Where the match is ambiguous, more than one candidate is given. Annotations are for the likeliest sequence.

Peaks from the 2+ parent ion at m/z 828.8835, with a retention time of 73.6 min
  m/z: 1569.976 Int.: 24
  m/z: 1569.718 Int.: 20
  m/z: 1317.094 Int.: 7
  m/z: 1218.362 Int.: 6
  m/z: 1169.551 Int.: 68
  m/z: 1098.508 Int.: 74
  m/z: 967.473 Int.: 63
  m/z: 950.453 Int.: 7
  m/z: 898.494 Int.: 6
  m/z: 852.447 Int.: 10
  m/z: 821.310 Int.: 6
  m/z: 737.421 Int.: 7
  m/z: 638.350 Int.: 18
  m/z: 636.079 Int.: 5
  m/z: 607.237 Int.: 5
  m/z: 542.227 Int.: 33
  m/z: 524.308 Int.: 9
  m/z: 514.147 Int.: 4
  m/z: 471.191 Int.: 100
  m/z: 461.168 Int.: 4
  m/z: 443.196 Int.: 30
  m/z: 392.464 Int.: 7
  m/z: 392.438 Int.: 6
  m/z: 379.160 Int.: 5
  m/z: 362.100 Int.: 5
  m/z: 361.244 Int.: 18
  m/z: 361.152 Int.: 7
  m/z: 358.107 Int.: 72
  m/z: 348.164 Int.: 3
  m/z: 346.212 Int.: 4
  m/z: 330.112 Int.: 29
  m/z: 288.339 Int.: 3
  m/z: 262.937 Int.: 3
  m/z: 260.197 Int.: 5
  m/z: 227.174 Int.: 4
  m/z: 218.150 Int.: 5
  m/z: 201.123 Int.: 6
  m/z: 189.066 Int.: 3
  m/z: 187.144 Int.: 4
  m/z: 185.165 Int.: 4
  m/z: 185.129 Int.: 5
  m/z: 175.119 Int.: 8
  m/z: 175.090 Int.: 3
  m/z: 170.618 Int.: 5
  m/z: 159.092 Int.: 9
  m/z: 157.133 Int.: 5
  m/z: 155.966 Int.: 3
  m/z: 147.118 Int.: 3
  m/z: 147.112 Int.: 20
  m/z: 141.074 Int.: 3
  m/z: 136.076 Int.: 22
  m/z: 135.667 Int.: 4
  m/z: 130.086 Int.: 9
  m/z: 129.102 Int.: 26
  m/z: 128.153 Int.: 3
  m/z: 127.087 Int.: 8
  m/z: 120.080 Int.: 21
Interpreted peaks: 147.112 -> y1 +K | 260.197 -> y2 +I | 361.244 -> y3 +T | 524.308 -> y4 +Y | 638.350 -> y5 +N | 737.421 -> y6 +V | 852.447 -> y7 +D | 967.473 -> y8 +D | 1098.508 -> y9 +M | 1169.551 -> y10 +A | 129.102 -> y1-H2O | 130.086 -> y1-NH3 | 950.453 -> y8-NH3 | 361.152 -> int NYT-H2O | 362.100 -> int MDD | 379.160 -> int NYT | 461.168 -> int MDDV | 136.076 -> immonium Y
Sequence: C[+57.0215]DVLAMDDVNYTIK - 0.99
PTMs: carbamidomethylation on C1 | Elemental formula: C70H113N17O25S2 | Error: -0.6 ppm | Bond coverage: 10 of 13 | Precursor neutral mass: 1655.752 Da

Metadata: In terms of species, the sample is from Schistosoma mansoni. Digested with trypsin.